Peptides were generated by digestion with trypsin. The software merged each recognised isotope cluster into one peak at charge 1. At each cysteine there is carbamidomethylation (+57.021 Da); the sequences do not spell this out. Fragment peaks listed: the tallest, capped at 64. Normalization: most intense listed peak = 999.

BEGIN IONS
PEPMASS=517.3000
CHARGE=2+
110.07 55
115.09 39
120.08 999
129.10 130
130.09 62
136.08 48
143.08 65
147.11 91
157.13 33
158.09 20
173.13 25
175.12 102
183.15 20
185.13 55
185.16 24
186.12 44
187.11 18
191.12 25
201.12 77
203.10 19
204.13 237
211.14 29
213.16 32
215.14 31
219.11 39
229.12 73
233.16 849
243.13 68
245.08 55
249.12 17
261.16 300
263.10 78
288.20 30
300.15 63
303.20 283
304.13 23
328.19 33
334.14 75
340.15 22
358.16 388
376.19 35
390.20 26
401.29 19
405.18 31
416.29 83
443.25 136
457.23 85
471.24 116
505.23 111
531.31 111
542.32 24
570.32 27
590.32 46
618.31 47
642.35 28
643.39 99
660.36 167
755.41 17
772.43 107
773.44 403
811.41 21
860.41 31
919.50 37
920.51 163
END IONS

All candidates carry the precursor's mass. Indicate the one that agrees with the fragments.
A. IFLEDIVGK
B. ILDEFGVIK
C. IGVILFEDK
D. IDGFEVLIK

Pick A, IFLEDIVGK. b and y ions with a match: 10 for A, 5 for B, 2 for C and 3 for D.

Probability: 99%
Assignments: 147.11 (y1+ +K), 204.13 (y2+ +G), 303.20 (y3+ +V), 416.29 (y4+ +I), 531.31 (y5+ +D), 660.36 (y6+ +E), 773.44 (y7+ +L), 920.51 (y8+ +F), 261.16 (b2+ +IF), 618.31 (b5+ +LED), 129.10 (y1-H2O+), 130.09 (y1-NH3+), 186.12 (y2-H2O+), 187.11 (y2-NH3+), 642.35 (y6-H2O+), 233.16 (a2+), 590.32 (a5+), 185.16 (int(IV-CO)), 201.12 (int(DI-CO)), 213.16 (int(IV)), 215.14 (int(LE-CO)), 229.12 (int(DI)), 243.13 (int(LE)), 245.08 (int(ED)), 328.19 (int(DIV)), 340.15 (int(LED-H2O)), 358.16 (int(LED)), 390.20 (int(FLE)), 457.23 (int(EDIV)), 471.24 (int(LEDI)), 505.23 (int(FLED)), 120.08 (imm. F)